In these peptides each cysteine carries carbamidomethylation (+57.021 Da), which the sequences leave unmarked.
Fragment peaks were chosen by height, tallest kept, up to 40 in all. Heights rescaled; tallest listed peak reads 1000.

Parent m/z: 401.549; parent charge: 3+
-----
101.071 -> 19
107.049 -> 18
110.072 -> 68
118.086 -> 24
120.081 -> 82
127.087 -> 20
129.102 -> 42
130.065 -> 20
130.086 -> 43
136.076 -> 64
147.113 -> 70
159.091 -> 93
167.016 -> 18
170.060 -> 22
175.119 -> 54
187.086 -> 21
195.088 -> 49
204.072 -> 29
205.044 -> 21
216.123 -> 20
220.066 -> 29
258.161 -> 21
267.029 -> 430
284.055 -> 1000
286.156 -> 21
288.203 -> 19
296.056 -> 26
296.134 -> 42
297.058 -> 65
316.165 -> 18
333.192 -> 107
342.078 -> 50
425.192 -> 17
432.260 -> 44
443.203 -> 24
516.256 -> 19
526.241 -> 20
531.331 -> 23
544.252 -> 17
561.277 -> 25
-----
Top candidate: TGHFTQVVWK
Chance of being right: 99%
Alternatives: nothing close
PTMs: none; Chemical formula: C57H83N15O14; Theoretical neutral mass: 1201.6244 Da; Intensity explained: 27%; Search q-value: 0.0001; Order not shown by the fragments: T1-H3
Fragment matches: {"101.07": "Q immonium", "110.07": "H immonium", "120.08": "F immonium", "129.10": "y1-H2O", "130.09": "y1-NH3", "147.11": "y1", "159.09": "W immonium", "296.13": "b3", "316.17": "y2-NH3", "333.19": "y2", "425.19": "b4-H2O", "432.26": "y3", "443.20": "b4", "516.26": "a5", "526.24": "b5-H2O", "531.33": "y4", "544.25": "b5"}

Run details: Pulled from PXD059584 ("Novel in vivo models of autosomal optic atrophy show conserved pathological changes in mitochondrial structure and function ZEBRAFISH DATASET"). The sample under study is from Danio rerio. 25 larval heads lysed in LYSE buffer with beads and sonication; iST kit (PreOmics) digestion; C18 nano-LC (Ultimate 3000 RSLCnano) on Q Exactive, HCD; MaxQuant label-free quantification. The digestion used trypsin. Instrument for these spectra: Q Exactive. These are deconvoluted peaks, so an ion of higher charge, the precursor included, can appear at its 1+ m/z.